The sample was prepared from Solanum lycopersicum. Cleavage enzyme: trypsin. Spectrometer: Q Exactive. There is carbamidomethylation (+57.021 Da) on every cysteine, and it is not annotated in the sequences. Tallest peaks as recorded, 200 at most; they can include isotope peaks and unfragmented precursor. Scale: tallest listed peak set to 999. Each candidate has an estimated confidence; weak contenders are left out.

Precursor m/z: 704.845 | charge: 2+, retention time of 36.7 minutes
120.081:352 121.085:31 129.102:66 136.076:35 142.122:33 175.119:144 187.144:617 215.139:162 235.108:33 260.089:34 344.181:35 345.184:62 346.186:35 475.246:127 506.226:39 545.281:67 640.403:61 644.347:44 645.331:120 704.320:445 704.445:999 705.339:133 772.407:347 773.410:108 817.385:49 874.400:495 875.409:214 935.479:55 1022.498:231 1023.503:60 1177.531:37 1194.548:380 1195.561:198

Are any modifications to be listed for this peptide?
No modifications to list.

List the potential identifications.
TIGDSYGAVNQQR
Confidence: very strong

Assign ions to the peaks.
immonium Y = 136.08 | y1 = 175.12 | a2 = 187.14 | b2 = 215.14 | internal-GDS = 260.09 | y4 = 545.28 | y5 = 644.35 | y7 = 772.41 | y7 13C = 773.41 | y8 = 935.48 | y9 = 1022.50 | y9 13C = 1023.50 | y11-17 = 1177.53 | y11 = 1194.55 | y11 13C = 1195.56

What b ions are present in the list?
b2.

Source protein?
Uncharacterized protein (A0A3Q7GSP1), residues 1520 to 1532.

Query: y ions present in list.
y1, y4, y5, y7, y8, y9 and y11.

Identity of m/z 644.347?
At m/z 644.347 the ion is y5, which denotes the last 5 residues (VNQQR), charge 1+.